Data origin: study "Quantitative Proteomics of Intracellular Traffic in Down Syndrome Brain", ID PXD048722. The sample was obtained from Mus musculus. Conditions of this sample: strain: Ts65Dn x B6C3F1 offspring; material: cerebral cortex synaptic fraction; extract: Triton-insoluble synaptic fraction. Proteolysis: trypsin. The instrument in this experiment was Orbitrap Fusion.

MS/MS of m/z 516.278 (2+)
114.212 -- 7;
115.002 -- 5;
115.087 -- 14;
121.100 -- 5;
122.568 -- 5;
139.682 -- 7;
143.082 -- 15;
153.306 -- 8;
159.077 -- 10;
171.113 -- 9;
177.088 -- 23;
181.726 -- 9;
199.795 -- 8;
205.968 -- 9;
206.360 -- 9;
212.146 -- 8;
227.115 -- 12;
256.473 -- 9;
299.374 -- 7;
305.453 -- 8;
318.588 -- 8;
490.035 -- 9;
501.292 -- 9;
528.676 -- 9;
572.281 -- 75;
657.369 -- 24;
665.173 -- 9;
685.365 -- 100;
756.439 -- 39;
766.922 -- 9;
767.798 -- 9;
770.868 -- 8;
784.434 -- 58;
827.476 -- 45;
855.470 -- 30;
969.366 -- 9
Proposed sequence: SRQAELVAAS
Conf.: moderate
Other candidates: none
Assigned peaks:
mz,ion
177.088,y(2)
572.281,b(5)
685.365,b(6)
784.434,b(7)
855.470,b(8)
159.077,y(2)-H2O
227.115,b(2)-NH3
657.369,a(6)
756.439,a(7)
827.476,a(8)
115.087,internal AA-CO
143.082,internal AA
171.113,internal VA